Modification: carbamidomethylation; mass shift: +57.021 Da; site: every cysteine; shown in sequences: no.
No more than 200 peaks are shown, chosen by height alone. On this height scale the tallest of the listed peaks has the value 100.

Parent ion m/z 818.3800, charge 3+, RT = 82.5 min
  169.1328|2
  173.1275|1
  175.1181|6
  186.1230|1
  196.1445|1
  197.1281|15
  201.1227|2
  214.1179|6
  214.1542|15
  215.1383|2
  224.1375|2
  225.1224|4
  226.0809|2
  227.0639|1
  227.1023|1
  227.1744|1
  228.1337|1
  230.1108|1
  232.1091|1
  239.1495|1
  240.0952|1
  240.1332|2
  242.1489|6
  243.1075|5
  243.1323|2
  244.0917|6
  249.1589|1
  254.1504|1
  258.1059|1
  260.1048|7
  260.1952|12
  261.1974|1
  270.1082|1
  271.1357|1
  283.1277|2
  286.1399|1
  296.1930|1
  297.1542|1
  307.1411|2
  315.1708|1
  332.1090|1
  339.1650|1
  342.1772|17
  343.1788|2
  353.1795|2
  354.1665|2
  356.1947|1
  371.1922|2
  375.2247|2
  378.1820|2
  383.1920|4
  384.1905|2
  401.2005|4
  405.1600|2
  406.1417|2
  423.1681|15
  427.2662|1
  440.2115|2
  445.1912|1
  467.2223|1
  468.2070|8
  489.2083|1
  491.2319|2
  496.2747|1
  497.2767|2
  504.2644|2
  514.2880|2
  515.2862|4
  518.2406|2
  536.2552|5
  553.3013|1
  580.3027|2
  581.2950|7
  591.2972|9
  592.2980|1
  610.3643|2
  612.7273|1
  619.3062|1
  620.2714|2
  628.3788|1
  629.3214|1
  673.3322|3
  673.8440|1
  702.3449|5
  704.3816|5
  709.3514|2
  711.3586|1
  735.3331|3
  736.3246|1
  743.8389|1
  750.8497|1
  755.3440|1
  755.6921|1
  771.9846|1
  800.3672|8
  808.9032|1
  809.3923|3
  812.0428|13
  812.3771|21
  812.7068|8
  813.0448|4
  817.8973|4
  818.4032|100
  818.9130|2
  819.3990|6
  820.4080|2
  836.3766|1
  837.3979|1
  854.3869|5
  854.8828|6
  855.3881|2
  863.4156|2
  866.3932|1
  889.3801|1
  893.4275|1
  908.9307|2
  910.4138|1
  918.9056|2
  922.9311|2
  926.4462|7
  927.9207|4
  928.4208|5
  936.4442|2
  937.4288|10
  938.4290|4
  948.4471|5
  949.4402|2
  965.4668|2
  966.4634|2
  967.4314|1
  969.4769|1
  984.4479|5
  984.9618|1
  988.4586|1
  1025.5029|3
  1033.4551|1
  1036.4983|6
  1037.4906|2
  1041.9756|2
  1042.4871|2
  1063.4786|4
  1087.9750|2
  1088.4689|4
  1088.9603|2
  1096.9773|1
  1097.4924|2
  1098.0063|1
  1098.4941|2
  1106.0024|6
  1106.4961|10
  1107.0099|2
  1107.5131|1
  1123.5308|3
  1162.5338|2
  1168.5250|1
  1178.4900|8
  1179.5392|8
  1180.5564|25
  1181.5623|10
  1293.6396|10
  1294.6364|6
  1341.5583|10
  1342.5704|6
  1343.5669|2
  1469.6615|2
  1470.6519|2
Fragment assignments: 260.20 y2, 375.22 y3, 504.26 y4, 591.30 y5, 704.38 y6, 948.45 y8, 1063.48 y9, 1178.49 y10, 1341.56 y11, 1469.66 y12, 735.33 y12^2+, 927.92 y15^2+, 984.45 y16^2+, 1106.00 y18^2+, 1162.53 y19^2+, 242.15 b2, 371.19 b3, 1096.98 b18^2+, 401.20 y7-18^2+, 854.39 y14-18^2+, 918.91 y15-18^2+, 1097.49 y18-17^2+, 224.14 b2-18, 225.12 b2-17, 353.18 b3-18, 354.17 b3-17, 467.22 b4-18, 468.21 b4-17, 580.30 b5-18, 581.30 b5-17, 709.35 b6-18, 837.40 b7-18, 965.47 b8-18, 743.84 b12-18^2+, 1087.98 b18-18^2+, 1088.47 b18-17^2+, 214.15 a2, 812.04 precursor-18^3+, 812.38 precursor-17^3+, 173.13 int. IS-28, 201.12 int. IS, 215.14 int. LE-28, 226.08 int. EN-18, 228.13 int. NL, 230.11 int. EQ-28, 240.10 int. EQ-18, 243.13 int. LE, 244.09 int. EN, 258.11 int. EQ, 332.11 int. SED, 445.19 int. EDIS, 261.20 y2 13C, 592.30 y5 13C, 812.71 precursor-17^3+ 13C, 813.04 precursor-17^3+ 13C2, 854.88 y14-18^2+ 13C, 855.39 y14-18^2+ 13C2, 928.42 y15^2+ 13C, 966.46 b8-18 13C, 1106.50 y18^2+ 13C, 1342.57 y11 13C, 1343.57 y11 13C2
Sequences that fit:
- QLENLEQQKYDDEDISEDIK as its M+1 isotope - 0.90
Mods: none
Theoretical neutral mass: 2451.1289 Da
Source protein: V-type proton ATPase subunit H (ATP6V1H, Q9UI12)
Residues the ladder does not order: E6-Q8, E13-D14, I19-K20

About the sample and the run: Sample: Homo sapiens. The sample: material: cultured cells; medium: RPMI 1640 with 10% fetal calf serum. Digestion enzyme: trypsin. Acquired with HCD fragmentation.